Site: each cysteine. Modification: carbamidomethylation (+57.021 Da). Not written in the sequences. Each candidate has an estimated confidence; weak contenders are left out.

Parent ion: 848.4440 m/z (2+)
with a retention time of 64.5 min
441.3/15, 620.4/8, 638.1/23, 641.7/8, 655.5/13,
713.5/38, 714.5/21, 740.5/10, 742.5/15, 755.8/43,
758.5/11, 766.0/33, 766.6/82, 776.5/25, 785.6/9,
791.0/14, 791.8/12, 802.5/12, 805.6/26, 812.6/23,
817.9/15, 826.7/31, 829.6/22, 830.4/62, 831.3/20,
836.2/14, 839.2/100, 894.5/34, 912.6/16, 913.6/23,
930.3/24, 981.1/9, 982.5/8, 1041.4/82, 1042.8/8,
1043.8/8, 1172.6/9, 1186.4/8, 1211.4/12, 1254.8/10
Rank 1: LVTNNIFQPEVMER(+6.02)
ID confidence: 90%
Other possibilities: nothing close
PTMs: a heavy SILAC label on R14
Molecular formula: C68[13C]6H120N20O23S
Calculated mass: 1694.8757 Da
Bond coverage: 5 of 13
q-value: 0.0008
Protein's organism: Mus musculus
Precursor neutral mass: 1694.873 Da
Peaks accounted for:
839.2,precursor-H2O++
766.6,y6
1041.4,y8
894.5,y7
913.6,b8-NH3
912.6,b8-H2O
441.3,y3
742.5,y12++
655.5,b6
802.5,b7

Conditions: Organism: Mus musculus. Experimental condition: strain: TtT/GF; material: cultured cells; silac mix: vehicle (light) and SB431542 TGFβ receptor I inhibitor (heavy); fraction: fraction 4. Protease used: trypsin. These spectra were measured on LTQ Orbitrap. The fragment scans are low resolution (about ±0.5 m/z).